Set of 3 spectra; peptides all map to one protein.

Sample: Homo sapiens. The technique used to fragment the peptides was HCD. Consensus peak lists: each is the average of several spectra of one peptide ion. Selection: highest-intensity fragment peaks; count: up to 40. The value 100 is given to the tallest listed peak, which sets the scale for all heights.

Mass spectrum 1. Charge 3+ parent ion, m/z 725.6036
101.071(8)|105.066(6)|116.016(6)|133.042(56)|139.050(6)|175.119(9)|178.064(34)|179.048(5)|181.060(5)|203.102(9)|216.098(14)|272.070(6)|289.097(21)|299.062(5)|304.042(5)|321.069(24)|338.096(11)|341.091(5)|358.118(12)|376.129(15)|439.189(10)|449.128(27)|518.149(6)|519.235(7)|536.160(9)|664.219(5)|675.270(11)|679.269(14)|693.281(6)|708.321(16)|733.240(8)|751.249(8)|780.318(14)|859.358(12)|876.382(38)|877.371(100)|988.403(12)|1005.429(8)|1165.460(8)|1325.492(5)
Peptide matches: {"SQC(+57.02)C(+57.02)QSVC(+57.02)C(+57.02)QPTC(+57.02)C(+57.02)RPS": "confident"}
Annotation: 101.07 imm(Q) | 133.04 imm(C(cam)) | 203.10 y2 | 216.10 b2 | 289.10 internal QC(+57.02) | 321.07 internal C(+57.02)C(+57.02) | 358.12 b3-H2O | 376.13 b3 | 439.19 y7++ | 449.13 internal QC(+57.02)C(+57.02) | 518.15 b4-H2O | 519.24 y4 | 536.16 b4 | 664.22 b5 | 675.27 internal PTC(+57.02)C(+57.02)R | 679.27 y5 | 733.24 b6-H2O | 751.25 b6 | 780.32 y6 | 859.36 y7-H2O | 877.37 y7 | 988.40 y8-NH3 | 1005.43 y8 | 1165.46 y9 | 1325.49 y10

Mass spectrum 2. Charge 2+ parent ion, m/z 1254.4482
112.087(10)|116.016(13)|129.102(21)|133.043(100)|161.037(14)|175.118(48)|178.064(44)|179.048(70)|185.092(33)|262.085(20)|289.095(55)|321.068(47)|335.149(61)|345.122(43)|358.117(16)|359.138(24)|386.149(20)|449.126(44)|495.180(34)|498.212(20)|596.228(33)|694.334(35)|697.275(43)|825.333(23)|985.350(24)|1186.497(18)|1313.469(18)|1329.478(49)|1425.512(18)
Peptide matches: {"PTC(+57.02)C(+57.02)RPSC(+57.02)C(+57.02)PSC(+57.02)C(+57.02)QTTC(+57.02)C(+57.02)R": "confident"}
Annotation: 112.09 imm(R-NH3) | 133.04 imm(C(cam)) | 175.12 y1 | 335.15 y2 | 345.12 internal PSC(+57.02) | 359.14 b3 | 449.13 internal C(+57.02)C(+57.02)Q | 495.18 y3 | 596.23 y4 | 697.28 y5 | 825.33 y6 | 1329.48 y10

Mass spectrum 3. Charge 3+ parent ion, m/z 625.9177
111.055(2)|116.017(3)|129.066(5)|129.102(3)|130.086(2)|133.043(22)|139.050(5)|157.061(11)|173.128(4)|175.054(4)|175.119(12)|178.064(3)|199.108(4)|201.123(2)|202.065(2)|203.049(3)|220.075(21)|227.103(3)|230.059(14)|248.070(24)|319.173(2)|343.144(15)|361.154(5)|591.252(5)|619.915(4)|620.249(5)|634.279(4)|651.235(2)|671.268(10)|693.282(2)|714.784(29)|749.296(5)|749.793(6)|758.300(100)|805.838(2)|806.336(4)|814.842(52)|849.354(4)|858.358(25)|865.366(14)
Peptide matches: {"C(+57.02)SISSC(+57.02)C(+57.02)RPSC(+57.02)C(+57.02)VSR": "confident"}
Annotation: 133.04 a1 | 173.13 internal SI-CO | 175.12 y1 | 201.12 internal SI | 220.08 a2 | 230.06 b2-H2O | 248.07 b2 | 343.14 b3-H2O | 361.15 b3 | 591.25 y9++ | 619.92 precursor-H2O+++ | 620.25 precursor-NH3+++ | 671.27 y10++ | 714.78 y11++ | 749.30 y12-H2O++ | 749.79 y12-NH3++ | 758.30 y12++ | 805.84 y13-H2O++ | 806.34 y13-NH3++ | 814.84 y13++ | 849.35 y14-H2O++ | 858.36 y14++ | 865.37 y7

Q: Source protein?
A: Keratin-associated protein 4-6 (KRTAP4-6, Q9BYQ5).

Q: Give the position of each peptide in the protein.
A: PTCCRPSCCPSCCQTTCCR (58-76), CSISSCCRPSCCVSR (109-123), SQCCQSVCCQPTCCRPS (127-143).

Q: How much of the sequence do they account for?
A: The peptides cover 51 of the 205 residues, i.e. 25%.